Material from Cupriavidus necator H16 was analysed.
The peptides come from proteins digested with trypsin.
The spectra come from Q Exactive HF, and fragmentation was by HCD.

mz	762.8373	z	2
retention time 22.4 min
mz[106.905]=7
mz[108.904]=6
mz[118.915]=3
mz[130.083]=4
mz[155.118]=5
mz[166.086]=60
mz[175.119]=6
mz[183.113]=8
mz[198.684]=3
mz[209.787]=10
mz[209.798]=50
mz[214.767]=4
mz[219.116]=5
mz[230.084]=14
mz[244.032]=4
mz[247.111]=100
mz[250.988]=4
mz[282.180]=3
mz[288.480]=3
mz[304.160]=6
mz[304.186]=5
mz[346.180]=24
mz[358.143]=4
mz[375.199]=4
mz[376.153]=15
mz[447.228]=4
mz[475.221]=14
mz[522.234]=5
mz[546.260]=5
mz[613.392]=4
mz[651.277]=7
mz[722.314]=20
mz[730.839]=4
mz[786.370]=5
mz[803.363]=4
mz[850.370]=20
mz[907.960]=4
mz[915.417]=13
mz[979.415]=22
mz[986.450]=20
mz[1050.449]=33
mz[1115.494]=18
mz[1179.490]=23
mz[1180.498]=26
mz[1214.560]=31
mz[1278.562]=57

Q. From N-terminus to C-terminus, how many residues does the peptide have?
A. Peptide length = 13 residues.

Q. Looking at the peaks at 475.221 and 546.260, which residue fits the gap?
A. gap=71.039; residue=alanine (A); residue mass=71.037

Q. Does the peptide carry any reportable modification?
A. Yes, it has oxidation on M2 and oxidation on M10.

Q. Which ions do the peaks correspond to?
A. [(175.119, "y1 +R"), (304.160, "y2 +E"), (375.199, "y3 +A"), (522.234, "y4 +M(ox)"), (651.277, "y5 +E"), (722.314, "y6 +A"), (850.370, "y7 +Q"), (979.415, "y8 +E"), (1050.449, "y9 +A"), (1179.490, "y10 +E"), (1278.562, "y11 +V"), (247.111, "b2 +VM(ox)"), (346.180, "b3 +V"), (475.221, "b4 +E"), (546.260, "b5 +A"), (803.363, "b7 +EQ"), (786.370, "y7-64"), (915.417, "y8-64"), (986.450, "y9-64"), (1115.494, "y10-64"), (1214.560, "y11-64"), (183.113, "b2-64"), (282.180, "b3-64"), (219.116, "a2"), (447.228, "a4"), (730.839, "parent-64(2+)"), (358.143, "internal M(ox)VE-18"), (376.153, "internal M(ox)VE"), (1180.498, "y10 M+1")]

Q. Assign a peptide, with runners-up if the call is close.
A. VM(ox)VEAEQAEM(ox)AER
How sure: 0.99

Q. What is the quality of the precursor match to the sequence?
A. With a calculated m/z of 762.8371, the error comes to +0.3 ppm.

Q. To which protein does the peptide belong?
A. Phosphoglucosamine mutase (glmM, Q0K8Y7), residues 424 to 436.

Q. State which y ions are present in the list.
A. y1, y2, y3, y4, y5, y6, y7, y8, y9, y10 and y11.